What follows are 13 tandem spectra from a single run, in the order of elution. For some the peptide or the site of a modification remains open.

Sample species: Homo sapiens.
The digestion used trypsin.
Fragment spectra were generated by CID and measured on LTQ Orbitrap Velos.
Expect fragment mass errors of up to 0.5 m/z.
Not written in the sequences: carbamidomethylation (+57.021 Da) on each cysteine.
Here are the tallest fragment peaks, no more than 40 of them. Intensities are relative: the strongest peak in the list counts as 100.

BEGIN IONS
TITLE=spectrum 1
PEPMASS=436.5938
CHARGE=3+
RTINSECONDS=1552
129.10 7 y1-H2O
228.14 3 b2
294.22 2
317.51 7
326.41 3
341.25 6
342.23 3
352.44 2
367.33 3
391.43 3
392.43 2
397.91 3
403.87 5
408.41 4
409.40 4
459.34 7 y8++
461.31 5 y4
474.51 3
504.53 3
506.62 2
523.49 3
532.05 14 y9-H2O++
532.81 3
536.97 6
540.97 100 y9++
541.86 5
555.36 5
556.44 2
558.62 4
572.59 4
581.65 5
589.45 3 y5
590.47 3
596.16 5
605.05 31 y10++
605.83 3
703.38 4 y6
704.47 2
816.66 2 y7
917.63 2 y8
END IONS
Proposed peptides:
1) VKYTLNKNSLK | very strong, 99%
Mods: none; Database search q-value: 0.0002

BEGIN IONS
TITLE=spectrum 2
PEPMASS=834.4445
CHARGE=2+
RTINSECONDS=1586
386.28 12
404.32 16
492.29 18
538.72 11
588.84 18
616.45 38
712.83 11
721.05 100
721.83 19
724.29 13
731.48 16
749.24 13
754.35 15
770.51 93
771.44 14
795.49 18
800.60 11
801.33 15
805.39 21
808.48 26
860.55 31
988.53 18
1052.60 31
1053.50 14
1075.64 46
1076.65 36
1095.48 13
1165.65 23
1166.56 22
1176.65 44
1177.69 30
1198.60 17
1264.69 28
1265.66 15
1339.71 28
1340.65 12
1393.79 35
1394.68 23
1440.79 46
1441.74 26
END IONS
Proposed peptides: no peptide assigned

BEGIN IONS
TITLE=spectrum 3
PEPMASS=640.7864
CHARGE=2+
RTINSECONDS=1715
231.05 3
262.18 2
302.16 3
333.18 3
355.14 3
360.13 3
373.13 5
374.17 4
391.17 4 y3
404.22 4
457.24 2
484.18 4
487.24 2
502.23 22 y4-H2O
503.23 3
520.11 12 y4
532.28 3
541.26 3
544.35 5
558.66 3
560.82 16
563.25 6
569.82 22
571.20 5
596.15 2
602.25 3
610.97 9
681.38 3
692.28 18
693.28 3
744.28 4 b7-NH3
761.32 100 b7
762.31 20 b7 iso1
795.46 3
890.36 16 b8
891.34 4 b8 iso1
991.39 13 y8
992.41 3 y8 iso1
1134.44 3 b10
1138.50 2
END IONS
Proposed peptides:
1) FAALDNEEEDK | weak, 60%

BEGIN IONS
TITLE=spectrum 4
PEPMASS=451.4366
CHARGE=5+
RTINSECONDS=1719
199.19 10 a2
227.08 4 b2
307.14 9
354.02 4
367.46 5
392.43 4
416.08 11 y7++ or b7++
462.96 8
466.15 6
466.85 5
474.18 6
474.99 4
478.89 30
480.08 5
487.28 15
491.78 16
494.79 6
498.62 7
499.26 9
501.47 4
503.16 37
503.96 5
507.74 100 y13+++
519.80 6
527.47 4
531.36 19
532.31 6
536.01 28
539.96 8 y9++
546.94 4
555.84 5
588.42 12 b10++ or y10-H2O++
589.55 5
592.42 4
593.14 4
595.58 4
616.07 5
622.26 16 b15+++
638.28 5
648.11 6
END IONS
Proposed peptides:
1) LLDHRVPQTDM(+15.99)TFRHVGSK | very strong, 99%
Mods: oxidation on M11; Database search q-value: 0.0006

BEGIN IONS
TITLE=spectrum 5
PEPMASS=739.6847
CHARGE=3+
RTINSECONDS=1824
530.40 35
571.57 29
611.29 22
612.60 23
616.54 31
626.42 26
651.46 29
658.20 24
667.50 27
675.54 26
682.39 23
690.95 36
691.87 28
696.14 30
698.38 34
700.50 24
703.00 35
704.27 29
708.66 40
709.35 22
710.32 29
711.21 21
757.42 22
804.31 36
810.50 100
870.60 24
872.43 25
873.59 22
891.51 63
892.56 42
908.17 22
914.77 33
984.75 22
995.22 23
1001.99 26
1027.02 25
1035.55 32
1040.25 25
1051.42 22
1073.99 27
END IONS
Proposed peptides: unknown

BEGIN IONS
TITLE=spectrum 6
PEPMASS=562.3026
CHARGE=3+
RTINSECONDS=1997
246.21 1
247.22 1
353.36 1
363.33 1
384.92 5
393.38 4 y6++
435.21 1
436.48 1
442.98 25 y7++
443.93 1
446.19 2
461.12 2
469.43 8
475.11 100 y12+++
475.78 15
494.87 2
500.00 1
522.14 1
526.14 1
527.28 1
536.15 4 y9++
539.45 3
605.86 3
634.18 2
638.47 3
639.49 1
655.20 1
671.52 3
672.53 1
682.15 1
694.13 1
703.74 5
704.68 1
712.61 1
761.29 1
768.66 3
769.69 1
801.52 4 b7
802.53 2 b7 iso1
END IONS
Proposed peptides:
1) FDPVRGEVPPRYPR | moderate, 70%

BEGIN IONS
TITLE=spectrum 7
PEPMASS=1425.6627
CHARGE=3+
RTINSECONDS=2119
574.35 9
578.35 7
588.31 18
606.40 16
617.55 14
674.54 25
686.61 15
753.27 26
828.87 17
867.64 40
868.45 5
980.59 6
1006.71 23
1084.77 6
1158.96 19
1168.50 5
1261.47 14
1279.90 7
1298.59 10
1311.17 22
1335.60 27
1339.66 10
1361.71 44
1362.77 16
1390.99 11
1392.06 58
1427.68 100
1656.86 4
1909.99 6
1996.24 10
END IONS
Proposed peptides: no confident match

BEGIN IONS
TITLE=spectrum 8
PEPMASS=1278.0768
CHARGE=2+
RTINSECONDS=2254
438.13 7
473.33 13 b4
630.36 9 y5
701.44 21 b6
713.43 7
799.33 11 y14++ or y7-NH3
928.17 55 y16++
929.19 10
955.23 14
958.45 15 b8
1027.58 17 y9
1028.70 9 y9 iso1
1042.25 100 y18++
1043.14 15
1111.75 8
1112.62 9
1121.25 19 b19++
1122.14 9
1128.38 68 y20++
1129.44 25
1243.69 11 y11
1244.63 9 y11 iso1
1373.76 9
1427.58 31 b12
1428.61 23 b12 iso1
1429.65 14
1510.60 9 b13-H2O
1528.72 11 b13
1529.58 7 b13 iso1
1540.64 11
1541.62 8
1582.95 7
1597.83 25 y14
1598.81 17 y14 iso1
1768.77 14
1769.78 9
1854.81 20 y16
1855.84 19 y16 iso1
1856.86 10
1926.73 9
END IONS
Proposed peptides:
1) YHGDPMPCPKEDTPNSVWEPAK | strong, 90%
Mods: only the fixed ones; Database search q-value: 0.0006

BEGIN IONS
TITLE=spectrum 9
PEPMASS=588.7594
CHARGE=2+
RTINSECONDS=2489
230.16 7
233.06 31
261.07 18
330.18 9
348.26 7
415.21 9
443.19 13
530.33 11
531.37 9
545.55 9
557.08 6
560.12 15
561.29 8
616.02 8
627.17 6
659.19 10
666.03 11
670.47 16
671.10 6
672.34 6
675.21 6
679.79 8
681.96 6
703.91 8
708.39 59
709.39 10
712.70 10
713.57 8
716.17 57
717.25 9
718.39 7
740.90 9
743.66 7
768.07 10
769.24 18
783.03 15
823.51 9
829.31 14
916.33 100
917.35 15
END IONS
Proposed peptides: not identified

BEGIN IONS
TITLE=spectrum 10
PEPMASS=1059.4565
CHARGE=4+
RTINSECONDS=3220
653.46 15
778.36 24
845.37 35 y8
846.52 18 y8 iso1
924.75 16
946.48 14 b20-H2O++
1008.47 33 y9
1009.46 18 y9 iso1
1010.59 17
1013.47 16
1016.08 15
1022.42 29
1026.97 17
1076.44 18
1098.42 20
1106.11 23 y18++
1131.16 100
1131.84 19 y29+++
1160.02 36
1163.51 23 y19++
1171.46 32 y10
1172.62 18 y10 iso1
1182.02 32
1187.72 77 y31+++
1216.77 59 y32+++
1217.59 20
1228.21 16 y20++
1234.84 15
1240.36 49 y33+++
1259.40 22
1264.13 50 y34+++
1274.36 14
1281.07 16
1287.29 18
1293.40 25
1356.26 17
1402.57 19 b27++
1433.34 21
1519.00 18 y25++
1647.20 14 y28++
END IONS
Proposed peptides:
1) GISTSAASPAVGTVGM(+15.99)DM(+15.99)DEDDDFSKWNFYYSPQSSPDK | strong, 90%
Mods: oxidation on M16 and oxidation on M18; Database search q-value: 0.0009

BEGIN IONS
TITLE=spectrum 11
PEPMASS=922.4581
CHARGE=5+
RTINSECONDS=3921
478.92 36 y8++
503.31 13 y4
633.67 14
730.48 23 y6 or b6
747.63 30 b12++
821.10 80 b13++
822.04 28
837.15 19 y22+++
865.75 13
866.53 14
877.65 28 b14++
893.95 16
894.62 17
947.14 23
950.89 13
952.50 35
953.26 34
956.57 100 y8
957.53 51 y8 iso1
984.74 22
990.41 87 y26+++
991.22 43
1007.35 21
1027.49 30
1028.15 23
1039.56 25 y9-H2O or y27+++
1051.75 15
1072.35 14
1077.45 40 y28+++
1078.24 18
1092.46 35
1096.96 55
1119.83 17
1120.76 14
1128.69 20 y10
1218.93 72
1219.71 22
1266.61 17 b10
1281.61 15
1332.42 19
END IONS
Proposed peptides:
1) ILEDMQEEDYLNFILFSGDVSTWKEHLVQATPENLQEAR | strong, 90%
Mods: none; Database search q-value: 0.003

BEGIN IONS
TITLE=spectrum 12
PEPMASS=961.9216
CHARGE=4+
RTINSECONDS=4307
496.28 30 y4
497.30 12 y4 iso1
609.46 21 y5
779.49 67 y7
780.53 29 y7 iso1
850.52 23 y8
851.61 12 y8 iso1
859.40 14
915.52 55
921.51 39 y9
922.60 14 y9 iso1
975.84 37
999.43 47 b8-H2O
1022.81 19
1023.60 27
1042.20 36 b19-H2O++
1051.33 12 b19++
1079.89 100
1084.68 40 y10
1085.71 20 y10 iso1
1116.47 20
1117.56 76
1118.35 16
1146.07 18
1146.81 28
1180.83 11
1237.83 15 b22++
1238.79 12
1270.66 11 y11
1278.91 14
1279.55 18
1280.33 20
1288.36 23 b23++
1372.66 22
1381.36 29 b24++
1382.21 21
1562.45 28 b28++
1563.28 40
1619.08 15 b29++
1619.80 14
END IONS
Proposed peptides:
1) YQEDTCYGDAGSAFAVHDLEEDTWYAAGILSFDK | strong, 90%
Mods: only the fixed ones; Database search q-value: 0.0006

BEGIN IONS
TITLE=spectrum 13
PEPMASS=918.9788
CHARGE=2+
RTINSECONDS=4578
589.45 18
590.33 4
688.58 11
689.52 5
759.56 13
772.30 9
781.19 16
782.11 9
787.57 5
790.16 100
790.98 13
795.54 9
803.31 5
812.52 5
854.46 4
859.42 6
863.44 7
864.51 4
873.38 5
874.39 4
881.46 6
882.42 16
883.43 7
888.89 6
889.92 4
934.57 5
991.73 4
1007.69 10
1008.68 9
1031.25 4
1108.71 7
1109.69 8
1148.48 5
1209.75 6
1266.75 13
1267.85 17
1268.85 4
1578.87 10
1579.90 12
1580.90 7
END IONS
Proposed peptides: no reliable match